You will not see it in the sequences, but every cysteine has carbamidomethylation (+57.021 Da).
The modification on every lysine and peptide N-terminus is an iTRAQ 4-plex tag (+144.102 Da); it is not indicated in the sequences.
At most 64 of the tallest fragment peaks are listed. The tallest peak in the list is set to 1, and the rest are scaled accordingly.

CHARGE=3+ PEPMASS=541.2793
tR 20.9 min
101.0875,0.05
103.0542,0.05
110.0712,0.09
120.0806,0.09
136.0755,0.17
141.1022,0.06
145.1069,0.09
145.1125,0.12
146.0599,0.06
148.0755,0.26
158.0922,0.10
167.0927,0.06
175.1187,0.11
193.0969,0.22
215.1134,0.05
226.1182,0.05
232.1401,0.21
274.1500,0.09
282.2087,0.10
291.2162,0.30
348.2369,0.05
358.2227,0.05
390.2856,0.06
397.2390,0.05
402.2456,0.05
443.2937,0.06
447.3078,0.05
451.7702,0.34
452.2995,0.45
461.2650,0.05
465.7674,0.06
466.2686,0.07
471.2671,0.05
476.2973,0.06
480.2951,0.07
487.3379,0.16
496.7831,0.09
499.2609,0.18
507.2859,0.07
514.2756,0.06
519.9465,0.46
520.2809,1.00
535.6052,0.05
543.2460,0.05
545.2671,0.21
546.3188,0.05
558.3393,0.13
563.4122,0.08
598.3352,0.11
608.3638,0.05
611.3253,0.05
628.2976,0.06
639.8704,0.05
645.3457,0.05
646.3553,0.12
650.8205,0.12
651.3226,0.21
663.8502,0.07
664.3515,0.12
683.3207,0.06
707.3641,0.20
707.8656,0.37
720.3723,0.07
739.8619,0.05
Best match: LSNRPAFM(ox)PSEGR [fairly high]
Modifications: oxidation on M8
Calculated mass: 1620.8164 Da
Bonds covered: 4 of 12
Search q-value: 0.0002
Fragment annotation:
120.0806: immonium F
158.0922: y1-NH3
175.1187: y1
215.1134: y2-NH3
232.1401: y2
465.7674: b7^2
466.2686: b7^2 iso1
519.9465: precursor-CH4SO^3
535.6052: precursor-NH3^3
545.2671: y5
598.3352: b4-NH3

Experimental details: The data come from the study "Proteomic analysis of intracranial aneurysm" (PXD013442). The sample analysed here came from Homo sapiens. Conditions of this sample: material: brain vessel tissue; groups in itraq mix: control and three intracranial aneurysm subgroups (pooled). Protein digestion was performed with trypsin. Measured on LTQ Orbitrap (HCD).